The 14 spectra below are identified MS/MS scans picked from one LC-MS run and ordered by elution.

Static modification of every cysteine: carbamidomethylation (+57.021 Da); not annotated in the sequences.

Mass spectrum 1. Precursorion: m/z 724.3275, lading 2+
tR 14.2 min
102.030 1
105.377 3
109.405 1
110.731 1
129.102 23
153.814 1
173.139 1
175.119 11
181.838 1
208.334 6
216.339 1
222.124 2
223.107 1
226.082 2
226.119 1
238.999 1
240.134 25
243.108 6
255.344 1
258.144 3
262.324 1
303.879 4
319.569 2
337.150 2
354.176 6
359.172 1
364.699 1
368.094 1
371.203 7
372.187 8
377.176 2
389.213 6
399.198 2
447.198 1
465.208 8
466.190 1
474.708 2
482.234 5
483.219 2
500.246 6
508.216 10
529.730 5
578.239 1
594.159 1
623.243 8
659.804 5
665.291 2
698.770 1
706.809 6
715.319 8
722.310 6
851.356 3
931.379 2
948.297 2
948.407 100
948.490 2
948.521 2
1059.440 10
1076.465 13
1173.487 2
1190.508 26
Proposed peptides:
- EKNQPEVDMSDR [99%]
Precursor mass error: -0.3 ppm | Source protein: Ras suppressor protein 1 (RSU1, Q15404)
Explained peaks: y8+ (948.407); y10+ (1190.508); b2-H2O+ (240.134); y9+ (1076.465); y1+ (175.119); y4+ (508.216); y9-NH3+ (1059.440); y5+ (623.243); b3+ (372.187); p-H2O++ (715.319); KNQ internal (371.203); NQ internal (243.108); b4+ (500.246); y6+ (722.310); b3-H2O+ (354.176); y11++ (659.804); b4-H2O+ (482.234); y9-H2O++ (529.730); y7+ (851.356); b2+ (258.144); b4-NH3+ (483.219); y10-NH3+ (1173.487); y8++ (474.708); y3+ (377.176); y8-NH3+ (931.379); y8-NH3++ (466.190); QP internal (226.119)

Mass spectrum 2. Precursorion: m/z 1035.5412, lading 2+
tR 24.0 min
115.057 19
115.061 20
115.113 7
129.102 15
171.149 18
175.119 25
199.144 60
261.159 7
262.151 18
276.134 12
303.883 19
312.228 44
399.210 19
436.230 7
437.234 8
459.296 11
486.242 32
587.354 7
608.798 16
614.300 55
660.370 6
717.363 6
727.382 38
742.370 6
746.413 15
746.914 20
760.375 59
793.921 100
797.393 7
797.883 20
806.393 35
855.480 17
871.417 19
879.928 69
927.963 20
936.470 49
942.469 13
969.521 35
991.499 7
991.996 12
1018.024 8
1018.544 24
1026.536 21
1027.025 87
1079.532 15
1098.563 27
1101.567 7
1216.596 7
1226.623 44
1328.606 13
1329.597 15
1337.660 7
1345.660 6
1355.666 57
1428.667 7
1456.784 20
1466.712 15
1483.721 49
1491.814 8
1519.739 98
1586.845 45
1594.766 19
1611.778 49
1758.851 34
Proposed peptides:
- VVIFQQEQENKIQSHSR [99%]
Precursor mass error: +1.2 ppm | Source protein: Serine/threonine-protein phosphatase 2A 55 kDa regulatory subunit B alpha isoform (PPP2R2A, P63151)
Explained peaks: p-NH3++ (1027.025); y14++ (879.928); b2+ (199.144); y11+ (1355.666); y5+ (614.300); y15++ (936.470); y12+ (1483.721); y13+ (1611.778); b3+ (312.228); y10+ (1226.623); y6+ (727.382); y8+ (969.521); y13++ (806.393); y14+ (1758.851); y4+ (486.242); y9+ (1098.563); y1+ (175.119); p-H2O++ (1026.536); y13-NH3++ (797.883); b12+ (1456.784); y15-NH3++ (927.963); y3+ (399.210); y14-NH3++ (871.417); y13-NH3+ (1594.766); a2+ (171.149); y2+ (262.151); y7+ (855.480); FQ internal (276.134); b4+ (459.296); IF internal (261.159); y13-H2O++ (797.393); y11-H2O+ (1337.660); b5+ (587.354); b9+ (1101.567); y12++ (742.370)

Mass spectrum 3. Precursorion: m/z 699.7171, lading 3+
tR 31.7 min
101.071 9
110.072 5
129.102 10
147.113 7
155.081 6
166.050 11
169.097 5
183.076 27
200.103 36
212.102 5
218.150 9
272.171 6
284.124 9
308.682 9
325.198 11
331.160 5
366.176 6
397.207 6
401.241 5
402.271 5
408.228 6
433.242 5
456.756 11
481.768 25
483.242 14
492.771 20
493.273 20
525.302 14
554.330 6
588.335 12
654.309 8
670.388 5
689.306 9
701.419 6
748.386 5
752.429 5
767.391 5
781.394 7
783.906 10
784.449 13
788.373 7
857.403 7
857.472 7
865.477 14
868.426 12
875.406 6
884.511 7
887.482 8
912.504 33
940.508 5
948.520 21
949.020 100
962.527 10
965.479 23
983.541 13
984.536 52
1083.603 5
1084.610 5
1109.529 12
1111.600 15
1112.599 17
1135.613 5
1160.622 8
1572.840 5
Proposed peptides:
- GGPATPSLKGAPTPPAATPPSPK [90%]
Precursor mass error: +1.4 ppm | Source protein: Nascent polypeptide-associated complex subunit alpha, muscle-specific form (NACA, E9PAV3)
Explained peaks: y10++ (481.768); y9+ (865.477); y5+ (525.302); y21-NH3++ (983.541); y1-H2O+ (129.102); y10+ (962.527); y12+ (1160.622); y1+ (147.113); y18++ (857.472); b5-H2O+ (366.176); b13+ (1135.613); b3+ (212.102); y9++ (433.242); b18+ (1572.840)

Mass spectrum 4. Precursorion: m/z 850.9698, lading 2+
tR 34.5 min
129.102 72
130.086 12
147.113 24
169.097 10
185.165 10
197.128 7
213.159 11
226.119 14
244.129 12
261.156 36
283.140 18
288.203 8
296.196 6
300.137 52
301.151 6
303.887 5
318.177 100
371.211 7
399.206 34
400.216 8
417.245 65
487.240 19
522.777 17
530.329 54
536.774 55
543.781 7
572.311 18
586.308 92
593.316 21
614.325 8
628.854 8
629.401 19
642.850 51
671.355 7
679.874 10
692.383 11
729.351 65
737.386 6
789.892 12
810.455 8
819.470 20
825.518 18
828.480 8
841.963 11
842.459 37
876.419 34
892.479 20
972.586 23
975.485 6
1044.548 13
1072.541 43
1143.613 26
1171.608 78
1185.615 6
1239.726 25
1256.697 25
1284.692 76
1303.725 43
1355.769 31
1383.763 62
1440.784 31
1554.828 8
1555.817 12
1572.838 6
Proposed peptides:
- VKDRDDFPVVLVGNK [99%]
Precursor mass error: -0.4 ppm | Source protein: Ras-related protein R-Ras (RRAS, P10301)
Explained peaks: y3+ (318.177); b10++ (586.308); b10+ (1171.608); b11+ (1284.692); y1-H2O+ (129.102); y4+ (417.245); b6+ (729.351); b12+ (1383.763); b9++ (536.774); y5+ (530.329); b11++ (642.850); b9+ (1072.541); p-NH3++ (842.459); y2+ (261.156); b7+ (876.419); a12+ (1355.769); b13+ (1440.784); a10+ (1143.613); a11+ (1256.697); y1+ (147.113); y9+ (972.586); y11-NH3++ (593.316); b8++ (487.240); y6+ (629.401); y8+ (825.518); a9+ (1044.548); y1-NH3+ (130.086); y2-NH3+ (244.129); p-H2O++ (841.963); VL internal (213.159); b12++ (692.383); y12++ (679.874); VL-CO internal (185.165); b5+ (614.325); y4-NH3+ (400.216); b14+ (1554.828); y12-NH3++ (671.355); PV internal (197.128); y13++ (737.386); y11-NH3+ (1185.615); PVV internal (296.196); y3-NH3+ (301.151)

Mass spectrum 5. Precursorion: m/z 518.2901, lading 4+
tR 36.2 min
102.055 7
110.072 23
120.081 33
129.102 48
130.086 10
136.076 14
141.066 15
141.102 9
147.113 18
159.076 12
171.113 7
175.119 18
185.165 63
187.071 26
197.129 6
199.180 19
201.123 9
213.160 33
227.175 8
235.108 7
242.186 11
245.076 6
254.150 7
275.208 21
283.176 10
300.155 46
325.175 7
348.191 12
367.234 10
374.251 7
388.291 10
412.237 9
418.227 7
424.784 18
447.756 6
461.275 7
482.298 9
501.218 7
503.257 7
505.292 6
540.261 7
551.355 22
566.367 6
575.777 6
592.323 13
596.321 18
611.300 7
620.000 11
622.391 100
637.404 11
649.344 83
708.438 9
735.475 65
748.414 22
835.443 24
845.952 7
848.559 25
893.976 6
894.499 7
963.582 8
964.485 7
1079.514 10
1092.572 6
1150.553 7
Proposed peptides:
- IVAPGKGILAADESVGSMAKR [99%]
Precursor mass error: +0.5 ppm | Source protein: Fructose-bisphosphate aldolase C (ALDOC, P09972)
Explained peaks: y6+ (649.344); a2+ (185.165); b2+ (213.160); y8+ (835.443); y7+ (748.414); y1+ (175.119); y18+++ (596.321); y5+ (592.323); y19+++ (620.000); y10+ (1079.514); PGK internal (283.176); y3+ (374.251); y10++ (540.261); immonium E (102.055); y12++ (611.300); y6++ (325.175); y8++ (418.227); y9+ (964.485); y11+ (1150.553); y18++ (893.976); y11++ (575.777); y4+ (505.292); b6+ (566.367)
Probably mixed in: ADLIAYLKK, 2+, precursor 517.82. Ions: y1+ (147.113); b2+ (187.071); y2+ (275.208); b3+ (300.155); y3+ (388.291); y4+ (551.355); y5+ (622.391); y6+ (735.475); y7+ (848.559); y8+ (963.582)

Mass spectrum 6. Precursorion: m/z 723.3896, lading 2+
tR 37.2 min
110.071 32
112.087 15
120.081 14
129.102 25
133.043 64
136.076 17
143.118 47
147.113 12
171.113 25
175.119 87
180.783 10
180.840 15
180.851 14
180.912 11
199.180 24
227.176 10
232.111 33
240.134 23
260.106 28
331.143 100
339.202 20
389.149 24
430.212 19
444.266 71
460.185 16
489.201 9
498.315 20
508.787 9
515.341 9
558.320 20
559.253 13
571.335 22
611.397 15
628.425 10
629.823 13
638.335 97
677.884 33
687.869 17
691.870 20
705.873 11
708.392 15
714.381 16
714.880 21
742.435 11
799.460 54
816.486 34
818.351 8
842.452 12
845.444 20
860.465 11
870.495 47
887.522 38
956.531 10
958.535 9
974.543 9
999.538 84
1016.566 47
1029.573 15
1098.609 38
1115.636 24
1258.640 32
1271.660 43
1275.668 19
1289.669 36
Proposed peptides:
- AVCVEAGMIALRR [99%]
Precursor mass error: +0.3 ppm | Source protein: 26S proteasome regulatory subunit 6A (PSMC3, P17980)
Explained peaks: b3+ (331.143); y11++ (638.335); y1+ (175.119); y9-NH3+ (999.538); y8++ (444.266); immonium C(cam) (133.043); y7-NH3+ (799.460); a2+ (143.118); y9+ (1016.566); y8-NH3+ (870.495); b12+ (1271.660); y10-NH3+ (1098.609); y8+ (887.522); y7+ (816.486); VC-CO internal (232.111); y11-NH3+ (1258.640); VC internal (260.106); b2+ (171.113); y10+ (1115.636); CVE internal (389.149); p-NH3++ (714.880); y4-NH3+ (498.315); y10++ (558.320); y11+ (1275.668); b4+ (430.212); y12++ (687.869); CVEA internal (460.185); p-H2O++ (714.381); y5-NH3+ (611.397); immonium R-NH3 (112.087); y11-NH3++ (629.823); b5+ (559.253); y6-NH3+ (742.435); y5+ (628.425); y9++ (508.787); y4+ (515.341); b8+ (818.351)

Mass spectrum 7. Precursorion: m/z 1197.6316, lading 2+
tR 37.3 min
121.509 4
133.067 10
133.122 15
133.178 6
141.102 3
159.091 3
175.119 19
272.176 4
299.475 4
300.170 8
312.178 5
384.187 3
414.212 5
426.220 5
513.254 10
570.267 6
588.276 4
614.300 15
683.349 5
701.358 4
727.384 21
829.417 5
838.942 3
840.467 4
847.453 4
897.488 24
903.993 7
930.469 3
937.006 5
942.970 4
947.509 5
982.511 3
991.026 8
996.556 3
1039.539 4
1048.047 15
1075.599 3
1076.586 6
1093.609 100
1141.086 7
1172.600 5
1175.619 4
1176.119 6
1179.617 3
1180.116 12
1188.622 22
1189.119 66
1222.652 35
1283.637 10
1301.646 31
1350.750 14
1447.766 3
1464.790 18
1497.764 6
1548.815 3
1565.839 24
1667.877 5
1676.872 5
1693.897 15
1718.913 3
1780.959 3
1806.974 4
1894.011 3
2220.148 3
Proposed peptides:
- IWNSSLQTNKEPVGILTSNHR [99%]
Precursor mass error: +1.5 ppm | Source protein: Carnitine O-acetyltransferase (CRAT, P43155)
Explained peaks: y10+ (1093.609); p-NH3++ (1189.119); y11+ (1222.652); b11+ (1301.646); y14+ (1565.839); y8+ (897.488); p-H2O++ (1188.622); y6+ (727.384); y1+ (175.119); y13+ (1464.790); y5+ (614.300); y19++ (1048.047); y15+ (1693.897); y12+ (1350.750); b11-H2O+ (1283.637); y4+ (513.254); b2+ (300.170); y18++ (991.026); y20++ (1141.086); y16++ (903.993); b13+ (1497.764); b5-H2O+ (570.267); y10-NH3+ (1076.586); b10+ (1172.600); y17++ (947.509); b6-H2O+ (683.349); y15-NH3+ (1676.872); y2+ (312.178); b3+ (414.212); b15+ (1667.877); b7+ (829.417); y3+ (426.220); y15++ (847.453); b6+ (701.358); y7+ (840.467); a2+ (272.176); y19-NH3++ (1039.539); y16+ (1806.974); b5+ (588.276); b8+ (930.469); y14-NH3+ (1548.815); b16+ (1780.959); y10-H2O+ (1075.599); y13-NH3+ (1447.766); y15-NH3++ (838.942); y18-NH3++ (982.511); y9+ (996.556); b20+ (2220.148); y17+ (1894.011); immonium W (159.091)

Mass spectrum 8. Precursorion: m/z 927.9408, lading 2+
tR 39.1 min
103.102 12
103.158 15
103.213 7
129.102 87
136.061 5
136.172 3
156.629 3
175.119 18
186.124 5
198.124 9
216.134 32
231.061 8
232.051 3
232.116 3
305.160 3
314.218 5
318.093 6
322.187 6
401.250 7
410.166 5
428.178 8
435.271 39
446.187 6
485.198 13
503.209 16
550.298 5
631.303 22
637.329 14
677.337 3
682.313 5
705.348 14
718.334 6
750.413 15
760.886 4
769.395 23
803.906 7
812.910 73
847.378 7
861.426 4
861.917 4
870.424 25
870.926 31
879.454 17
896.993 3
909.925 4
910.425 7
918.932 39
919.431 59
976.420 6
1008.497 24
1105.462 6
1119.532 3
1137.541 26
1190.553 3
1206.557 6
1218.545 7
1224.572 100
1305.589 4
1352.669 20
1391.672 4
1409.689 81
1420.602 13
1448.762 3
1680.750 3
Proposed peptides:
- DDSKGKSEEELSDLFR [99%]
Precursor mass error: +1.5 ppm | Source protein: Troponin C, slow skeletal and cardiac muscles (TNNC1, P63316)
Explained peaks: y10+ (1224.572); y12+ (1409.689); y14++ (812.910); p-NH3++ (919.431); p-H2O++ (918.932); y3+ (435.271); SK internal (216.134); y15++ M+1 (870.926); y9+ (1137.541); y15++ (870.424); y8+ (1008.497); y13++ (769.395); b6+ (631.303); y11+ (1352.669); y1+ (175.119); y7+ (879.454); b5+ (503.209); y6+ (750.413); y12++ (705.348); y5+ (637.329); b5-H2O+ (485.198); b13+ (1420.602); SK-H2O internal (198.124); b2+ (231.061); b4-H2O+ (428.178); y14-H2O++ (803.906); b8+ (847.378); SKGK internal (401.250); b11+ (1218.545); y2+ (322.187); b4+ (446.187); b7+ (718.334); b9+ (976.420); b3+ (318.093); y10-H2O+ (1206.557); b10+ (1105.462); KG internal (186.124); y4+ (550.298); KGK internal (314.218); y15-NH3++ (861.917); b12+ (1305.589); y15-H2O++ (861.426); y13-NH3++ (760.886); y12-H2O+ (1391.672); y9-H2O+ (1119.532); a11+ (1190.553); b15+ (1680.750); y2-NH3+ (305.160)

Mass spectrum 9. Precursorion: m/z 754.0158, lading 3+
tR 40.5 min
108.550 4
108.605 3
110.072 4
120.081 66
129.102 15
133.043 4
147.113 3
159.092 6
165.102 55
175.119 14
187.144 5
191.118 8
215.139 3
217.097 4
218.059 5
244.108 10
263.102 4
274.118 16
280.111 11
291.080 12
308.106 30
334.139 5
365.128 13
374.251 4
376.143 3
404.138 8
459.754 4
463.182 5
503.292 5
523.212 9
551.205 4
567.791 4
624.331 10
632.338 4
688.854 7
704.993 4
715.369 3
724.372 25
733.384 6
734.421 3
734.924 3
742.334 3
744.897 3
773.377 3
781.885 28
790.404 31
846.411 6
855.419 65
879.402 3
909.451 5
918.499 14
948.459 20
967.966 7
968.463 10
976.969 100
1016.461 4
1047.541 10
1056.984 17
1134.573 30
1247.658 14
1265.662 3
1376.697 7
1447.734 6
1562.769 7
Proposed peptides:
- FCGWFDAELSEKGTEEAKR [99%]
Precursor mass error: -0.5 ppm | Source protein: Phosphoglycerate mutase 2 (PGAM2, P15259)
Explained peaks: y17++ (976.969); immonium F (120.081); y15++ (855.419); y7+ (790.404); b2+ (308.106); y10+ (1134.573); y14++ (781.885); y13++ (724.372); y16++ (948.459); y18++ (1056.984); y8+ (918.499); y1+ (175.119); y11+ (1247.658); b3+ (365.128); a2+ (280.111); y9+ (1047.541); GW internal (244.108); y11++ (624.331); y17-NH3++ (968.463); a4+ (523.212); CGW internal (404.138); y17-H2O++ (967.966); y14+ (1562.769); y12++ (688.854); y12+ (1376.697); y13+ (1447.734); y15-H2O++ (846.411); immonium W (159.092); y6+ (733.384); CG internal (218.059); FDAE internal (463.182); y4+ (503.292); FDA internal (334.139); FD internal (263.102); y10++ (567.791); y3+ (374.251); immonium C(cam) (133.043); y18+++ (704.993); b4+ (551.205); y5+ (632.338); y8++ (459.754); y6-H2O+ (715.369); y7-NH3+ (773.377)

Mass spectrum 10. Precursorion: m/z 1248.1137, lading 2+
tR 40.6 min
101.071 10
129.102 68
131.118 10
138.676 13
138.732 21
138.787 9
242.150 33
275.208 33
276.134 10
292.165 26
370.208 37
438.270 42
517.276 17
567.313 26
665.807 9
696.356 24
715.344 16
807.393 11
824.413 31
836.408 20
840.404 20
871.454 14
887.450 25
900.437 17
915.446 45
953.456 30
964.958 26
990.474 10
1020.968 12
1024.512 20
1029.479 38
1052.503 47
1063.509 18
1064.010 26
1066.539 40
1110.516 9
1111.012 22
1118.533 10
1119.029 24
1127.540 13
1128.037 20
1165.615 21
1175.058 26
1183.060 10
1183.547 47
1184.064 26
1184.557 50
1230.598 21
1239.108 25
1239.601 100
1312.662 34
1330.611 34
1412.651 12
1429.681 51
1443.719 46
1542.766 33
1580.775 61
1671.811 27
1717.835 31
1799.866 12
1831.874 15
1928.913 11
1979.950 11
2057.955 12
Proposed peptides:
- LQQFFNHHMFVLEQEEYKK [99%]
Precursor mass error: +1.0 ppm
Explained peaks: p-NH3++ (1239.601); y1-H2O+ (129.102); y12+ (1580.775); b11+ (1429.681); b9+ M+1 (1184.557); b9+ (1183.547); b8+ (1052.503); y11+ (1443.719); b7+ (915.446); y3+ (438.270); y8+ (1066.539); b16++ (1029.479); b3+ (370.208); b10+ (1330.611); b2+ (242.150); y2+ (275.208); b12+ (1542.766); y13+ (1717.835); y6+ (824.413); y7+ (953.456); b13+ (1671.811); YK internal (292.165); y16++ M+1 (1064.010); b15++ (964.958); y4+ (567.313); b18++ (1175.058); a7+ (887.450); p-H2O++ (1239.108); y5+ (696.356); y17-NH3++ (1119.029); b17++ (1111.012); y9+ (1165.615); y17++ M+1 (1128.037); a8+ (1024.512); b13++ (836.408); y16++ (1063.509); b4+ (517.276); b14++ (900.437); b11++ (715.344); y14+ (1831.874); y17++ (1127.540); b16-NH3++ (1020.968); b16+ (2057.955); b14+ (1799.866); b11-NH3+ (1412.651); y6-NH3+ (807.393); b15+ (1928.913); y17-H2O++ (1118.533); immonium Q (101.071); QF internal (276.134); y18-NH3++ (1183.060); b10++ (665.807)

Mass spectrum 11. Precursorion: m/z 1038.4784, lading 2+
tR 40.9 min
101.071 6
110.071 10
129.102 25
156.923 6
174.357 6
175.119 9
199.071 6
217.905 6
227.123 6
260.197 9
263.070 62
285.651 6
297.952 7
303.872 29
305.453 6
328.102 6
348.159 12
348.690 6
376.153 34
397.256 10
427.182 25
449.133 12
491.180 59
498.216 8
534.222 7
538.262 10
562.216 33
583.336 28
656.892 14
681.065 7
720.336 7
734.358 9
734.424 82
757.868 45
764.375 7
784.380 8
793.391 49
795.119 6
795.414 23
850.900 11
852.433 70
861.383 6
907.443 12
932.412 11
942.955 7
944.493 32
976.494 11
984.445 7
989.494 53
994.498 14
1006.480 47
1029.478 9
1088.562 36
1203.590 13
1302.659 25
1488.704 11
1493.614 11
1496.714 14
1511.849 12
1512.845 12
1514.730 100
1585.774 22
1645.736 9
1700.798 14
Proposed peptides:
- M[Oxidation]DIDAPDVDVHGPDWHLK [99%]
Precursor mass error: +0.2 ppm | Source protein: Neuroblast differentiation-associated protein AHNAK (AHNAK, Q09666)
Explained peaks: y13+ (1514.730); y7+ (852.433); b2+ (263.070); b4+ (491.180); y8+ (989.494); y14++ (793.391); p-CH4SO++ (1006.480); y13++ (757.868); y9+ (1088.562); b3+ (376.153); b5+ (562.216); y4+ (583.336); y1-H2O+ (129.102); y11+ (1302.659); b4-CH4SO+ (427.182); y6+ (795.414); y14+ (1585.774); y15+ (1700.798); y13-H2O+ (1496.714); y10+ (1203.590); a3+ (348.159); y16++ (907.443); b14+ (1493.614); y15++ (850.900); immonium H (110.071); y3+ (397.256); p-H2O++ (1029.478); y2+ (260.197); b5-CH4SO+ (498.216); y14-H2O++ (784.380); a5+ (534.222); b2-CH4SO+ (199.071)

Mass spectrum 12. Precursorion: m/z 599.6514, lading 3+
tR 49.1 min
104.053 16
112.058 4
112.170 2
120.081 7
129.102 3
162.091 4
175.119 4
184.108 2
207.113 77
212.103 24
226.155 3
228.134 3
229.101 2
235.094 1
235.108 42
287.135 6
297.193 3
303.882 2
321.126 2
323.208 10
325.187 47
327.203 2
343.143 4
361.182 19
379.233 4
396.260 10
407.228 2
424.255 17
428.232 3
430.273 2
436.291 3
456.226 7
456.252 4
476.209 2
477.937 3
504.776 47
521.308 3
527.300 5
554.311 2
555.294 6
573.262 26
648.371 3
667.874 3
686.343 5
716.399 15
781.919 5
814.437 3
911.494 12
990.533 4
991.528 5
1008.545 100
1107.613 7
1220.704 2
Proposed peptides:
- SFMPNLVPPKIPDGER [99%]
Precursor mass error: +1.8 ppm | Source protein: Troponin T, cardiac muscle (TNNT2, P45379)
Explained peaks: y9+ (1008.545); a2+ (207.113); PNL internal (325.187); y9++ (504.776); b2+ (235.108); y5+ (573.262); PN internal (212.103); y3+ (361.182); PNLV internal (424.255); immonium M (104.053); y13++ (716.399); y8+ (911.494); PPK internal (323.208); immonium F (120.081); y10+ (1107.613); MPNL internal (456.226); y5++ (287.135); y9-NH3+ (991.528); y6+ (686.343); y14++ (781.919); y9-H2O+ (990.533); y8++ (456.252); y1+ (175.119); MPN internal (343.143); PPKIPD internal (648.371); NL internal (228.134); PK internal (226.155); y13+++ (477.937); y7+ (814.437); PPKI internal (436.291); PNLVP internal (521.308); y12++ (667.874); y10++ (554.311); PN-CO internal (184.108); NLV internal (327.203); y4+ (476.209); y11+ (1220.704); MP internal (229.101)

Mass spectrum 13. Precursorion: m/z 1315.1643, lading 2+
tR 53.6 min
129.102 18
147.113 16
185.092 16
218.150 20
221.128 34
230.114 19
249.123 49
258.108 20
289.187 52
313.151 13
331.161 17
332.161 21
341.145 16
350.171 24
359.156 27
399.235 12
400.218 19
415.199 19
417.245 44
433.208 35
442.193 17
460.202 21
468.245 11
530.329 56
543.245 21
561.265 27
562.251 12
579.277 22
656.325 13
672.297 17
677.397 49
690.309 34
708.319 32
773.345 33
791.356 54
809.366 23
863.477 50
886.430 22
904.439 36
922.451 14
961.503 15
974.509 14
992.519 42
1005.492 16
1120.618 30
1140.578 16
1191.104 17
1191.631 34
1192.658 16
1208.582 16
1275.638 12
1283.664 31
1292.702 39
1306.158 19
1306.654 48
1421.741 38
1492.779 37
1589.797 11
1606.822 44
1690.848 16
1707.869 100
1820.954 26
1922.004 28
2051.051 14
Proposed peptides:
- TFTTQETITNAETAKEWFLQAAK [99%]
Precursor mass error: +2.6 ppm | Source protein: Glucose-6-phosphate isomerase (GPI, P06744)
Explained peaks: y15+ (1707.869); y5+ (530.329); b7-H2O+ (791.356); y3+ (289.187); y7+ (863.477); b2+ (249.123); y6+ (677.397); p-NH3++ (1306.654); y14+ (1606.822); y4+ (417.245); y8+ (992.519); y11+ (1292.702); y12+ (1421.741); y13+ (1492.779); b8-H2O+ (904.439); b4-H2O+ (433.208); a2+ (221.128); b6-H2O+ (690.309); b6+ (708.319); y9+ (1120.618); y17+ (1922.004); TQE internal (359.156); b5-H2O+ (561.265); y16+ (1820.954); b3+ (350.171); b7+ (809.366); b5+ (579.277); TTQE internal (460.202); b3-H2O+ (332.161); QE internal (258.108); y2+ (218.150); TQ internal (230.114); p-H2O++ (1306.158); y4-NH3+ (400.218); y1-H2O+ (129.102); y21++ (1191.104); TTQ internal (331.161); y15-NH3+ (1690.848); y20++ (1140.578); TQE-H2O internal (341.145); b9-H2O+ (1005.492); y1+ (147.113); b11+ (1208.582); y17++ (961.503); b8+ (922.451); y18+ (2051.051); y8-H2O+ (974.509); TTQ-H2O internal (313.151); y4-H2O+ (399.235); b5-NH3+ (562.251); y14-NH3+ (1589.797)

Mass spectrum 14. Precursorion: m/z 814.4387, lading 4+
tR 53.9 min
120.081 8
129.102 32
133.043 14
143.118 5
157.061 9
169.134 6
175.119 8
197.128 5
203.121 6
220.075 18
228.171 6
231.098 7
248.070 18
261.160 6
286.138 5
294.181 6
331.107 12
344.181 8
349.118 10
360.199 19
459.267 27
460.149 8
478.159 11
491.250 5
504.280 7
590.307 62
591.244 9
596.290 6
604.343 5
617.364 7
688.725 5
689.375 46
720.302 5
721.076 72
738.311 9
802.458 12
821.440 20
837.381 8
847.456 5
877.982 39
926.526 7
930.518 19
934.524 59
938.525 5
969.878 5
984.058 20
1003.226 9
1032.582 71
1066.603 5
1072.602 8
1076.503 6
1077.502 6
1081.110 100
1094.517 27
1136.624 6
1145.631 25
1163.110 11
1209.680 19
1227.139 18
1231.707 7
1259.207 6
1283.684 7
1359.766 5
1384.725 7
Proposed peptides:
- CSTELFVKEPPVLITRPLEDQLVMVGQR [99%]
Precursor mass error: +1.7 ppm | Source protein: Myosin-binding protein C, cardiac-type (MYBPC3, Q14896)
Explained peaks: y19++ (1081.110); y19+++ (721.076); y18++ (1032.582); y5+ (590.307); y16++ (934.524); y6+ (689.375); y15++ (877.982); y4+ (459.267); b9+ (1094.517); y20++ (1145.631); y14++ (821.440); y17++ (984.058); y8+ (930.518); y3+ (360.199); y21++ (1209.680); a2+ (220.075); b21++ (1227.139); b2+ (248.070); a1+ (133.043); y7+ (802.458); b3-H2O+ (331.107); b20++ (1163.110); b4+ (478.159); b3+ (349.118); b6+ (738.311); b5+ (591.244); y26+++ (1003.226); immonium F (120.081); y1+ (175.119); y19-NH3++ (1072.602); b4-H2O+ (460.149); b7+ (837.381); TEL internal (344.181); y24+++ (926.526); y12+ (1384.725); FVKE internal (504.280); b22++ (1283.684); TE internal (231.098); b10++ (596.290); VK internal (228.171); PV-CO internal (169.134); y22++ (1259.207); y20-H2O++ (1136.624); b9-H2O+ M+1 (1077.502); b9-H2O+ (1076.503); LF internal (261.160); PPV internal (294.181); PV internal (197.128); b6-H2O+ (720.302); TELF internal (491.250); y18+++ (688.725)

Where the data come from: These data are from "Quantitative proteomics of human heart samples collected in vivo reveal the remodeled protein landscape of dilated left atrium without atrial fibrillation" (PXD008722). The origin of the sample is Homo sapiens. enzyme=trypsin. Acquired on Q Exactive with HCD.